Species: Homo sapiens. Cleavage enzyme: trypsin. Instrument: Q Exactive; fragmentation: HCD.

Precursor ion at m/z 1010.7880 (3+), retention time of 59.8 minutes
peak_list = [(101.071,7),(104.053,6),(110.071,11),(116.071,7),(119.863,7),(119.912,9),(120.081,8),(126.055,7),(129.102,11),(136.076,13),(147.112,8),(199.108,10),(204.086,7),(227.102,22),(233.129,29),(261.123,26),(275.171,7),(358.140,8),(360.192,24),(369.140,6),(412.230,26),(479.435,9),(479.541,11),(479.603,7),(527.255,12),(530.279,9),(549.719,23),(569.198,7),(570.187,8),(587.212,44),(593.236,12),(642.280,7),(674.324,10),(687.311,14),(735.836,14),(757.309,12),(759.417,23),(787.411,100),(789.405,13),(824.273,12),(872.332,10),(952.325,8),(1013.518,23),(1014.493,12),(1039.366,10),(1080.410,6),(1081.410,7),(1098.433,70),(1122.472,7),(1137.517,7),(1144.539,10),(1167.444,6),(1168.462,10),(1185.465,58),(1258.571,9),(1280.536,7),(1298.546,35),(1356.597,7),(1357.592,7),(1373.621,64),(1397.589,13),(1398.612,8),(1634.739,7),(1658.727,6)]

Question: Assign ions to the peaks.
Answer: y1 = 147.112; y2 = 275.171; y3 = 412.230; y4 = 527.255; y5 = 642.280; y6 = 757.309; y7 = 872.332; y9 = 1098.433; y9^2 = 549.719; y10 = 1185.465; y10^2 = 593.236; y11 = 1298.546; y19^2 = 1122.472; b4 = 530.279; b6 = 674.324; b7 = 787.411; b9 = 1013.518; b10 = 1144.539; b12 = 1373.621; b12^2 = 687.311; b13^2 = 735.836; b20^2 = 1137.517; y1-H2O = 129.102; y9-H2O = 1080.410; y9-NH3 = 1081.410; y10-H2O = 1167.444; y11-H2O = 1280.536; b12-NH3 = 1356.597; a7 = 759.417; int. PE-CO = 199.108; int. PE = 227.102; int. PY-CO = 233.129; int. PY = 261.123; int. PEM = 358.140; int. PYV = 360.192; int. PEMND = 587.212; immonium Q = 101.071; immonium M = 104.053; immonium H = 110.071; immonium Y = 136.076; b12-NH3 isotope = 1357.592

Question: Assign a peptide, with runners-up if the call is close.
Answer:
* RMLESGLPEMNDPYVLSPEDDDDHQK	0.99

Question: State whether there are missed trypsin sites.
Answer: It contains 1, located after R1.